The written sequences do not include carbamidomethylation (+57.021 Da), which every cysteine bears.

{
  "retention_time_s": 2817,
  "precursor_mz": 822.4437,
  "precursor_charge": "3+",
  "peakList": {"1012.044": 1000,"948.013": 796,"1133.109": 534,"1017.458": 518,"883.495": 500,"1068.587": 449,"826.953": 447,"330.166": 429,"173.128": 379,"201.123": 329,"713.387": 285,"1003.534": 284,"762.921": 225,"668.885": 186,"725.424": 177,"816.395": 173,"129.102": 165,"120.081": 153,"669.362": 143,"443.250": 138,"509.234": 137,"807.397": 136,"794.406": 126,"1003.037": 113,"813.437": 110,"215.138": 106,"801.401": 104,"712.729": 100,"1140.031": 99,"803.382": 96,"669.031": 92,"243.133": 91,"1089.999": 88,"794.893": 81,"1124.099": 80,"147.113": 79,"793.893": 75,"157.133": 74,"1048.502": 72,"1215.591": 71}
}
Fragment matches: 147.113 [y1], 713.387 [y13^2], 762.921 [y14^2], 826.953 [y15^2], 883.495 [y16^2], 948.013 [y17^2], 1012.044 [y18^2], 1068.587 [y19^2], 712.729 [y19^3], 1133.109 [y20^2], 201.123 [b2], 330.166 [b3], 443.250 [b4], 813.437 [b7], 129.102 [y1-H2O], 1003.037 [y18-H2O^2], 1003.534 [y18-NH3^2], 1124.099 [y20-H2O^2], 173.128 [a2], 215.138 [internal IE-CO], 243.133 [internal IE]
Peptide candidates:
- SIEIQELQVSSSYLAVRSLSQK: fairly confident, 90%
Chemical formula: C107H181N29O37
Calculated mass: 2464.3173 Da
Error: -3.3 ppm
Matched intensity: 72%
Backbone bonds with an ion: 9 of 21
Residues the ladder does not order: S1-I2, S10-Q21

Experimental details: The sample: run type: standard. The experiment used HCD for fragmentation. The sample consists of synthetic peptides.